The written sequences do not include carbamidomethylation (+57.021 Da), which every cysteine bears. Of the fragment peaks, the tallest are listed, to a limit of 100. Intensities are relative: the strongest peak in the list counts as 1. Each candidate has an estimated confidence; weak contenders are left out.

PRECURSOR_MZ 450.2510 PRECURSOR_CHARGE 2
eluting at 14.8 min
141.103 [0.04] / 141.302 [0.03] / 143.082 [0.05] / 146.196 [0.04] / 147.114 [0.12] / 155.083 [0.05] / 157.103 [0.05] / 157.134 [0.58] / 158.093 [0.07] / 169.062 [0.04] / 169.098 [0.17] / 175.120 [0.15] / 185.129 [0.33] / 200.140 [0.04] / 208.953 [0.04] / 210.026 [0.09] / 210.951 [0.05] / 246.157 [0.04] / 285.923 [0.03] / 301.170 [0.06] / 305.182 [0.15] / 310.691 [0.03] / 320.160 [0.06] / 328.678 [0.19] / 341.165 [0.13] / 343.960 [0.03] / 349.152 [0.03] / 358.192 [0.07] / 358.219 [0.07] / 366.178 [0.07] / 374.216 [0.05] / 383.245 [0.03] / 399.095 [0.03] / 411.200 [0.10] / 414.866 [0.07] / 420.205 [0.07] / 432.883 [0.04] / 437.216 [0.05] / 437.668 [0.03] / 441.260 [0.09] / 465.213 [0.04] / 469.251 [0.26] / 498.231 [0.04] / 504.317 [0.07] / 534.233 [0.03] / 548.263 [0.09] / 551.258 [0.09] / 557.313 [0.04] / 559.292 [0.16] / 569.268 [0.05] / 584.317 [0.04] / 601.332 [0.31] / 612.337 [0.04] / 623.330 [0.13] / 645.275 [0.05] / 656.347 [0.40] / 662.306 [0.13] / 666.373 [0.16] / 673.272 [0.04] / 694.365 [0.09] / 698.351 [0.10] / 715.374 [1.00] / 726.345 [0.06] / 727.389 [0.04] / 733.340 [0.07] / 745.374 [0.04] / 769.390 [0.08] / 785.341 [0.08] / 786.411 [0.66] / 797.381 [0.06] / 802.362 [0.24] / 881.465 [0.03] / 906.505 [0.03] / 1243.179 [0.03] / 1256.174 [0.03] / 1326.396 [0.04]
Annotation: 147.114 = y1, 305.182 = y3, 504.317 = y5, 601.332 = y6, 301.170 = y6++, 715.374 = y7, 358.192 = y7++, 786.411 = y8, 185.129 = b2, 200.140 = y2-H2O, 698.351 = y7-NH3, 769.390 = y8-NH3, 157.134 = a2, 169.062 = int. D[Dehydrated]A, 411.200 = int. ND[Dehydrated]AK
Rank 1: LAND[Dehydrated]AKSAK
How sure: fairly high
Modified residues: dehydration on D4
Molecular formula: C38H66N12O13
Calculated mass: 898.4872 Da
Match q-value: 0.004
Neutral mass: 898.487 Da
Residues whose order the peaks leave open: A5-K6, S7-A8

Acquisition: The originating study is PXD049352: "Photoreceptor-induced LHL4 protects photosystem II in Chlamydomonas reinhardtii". The sample analysed here came from Chlamydomonas reinhardtii. Protease for the digest: trypsin. The instrument in this experiment was Orbitrap Exploris 480.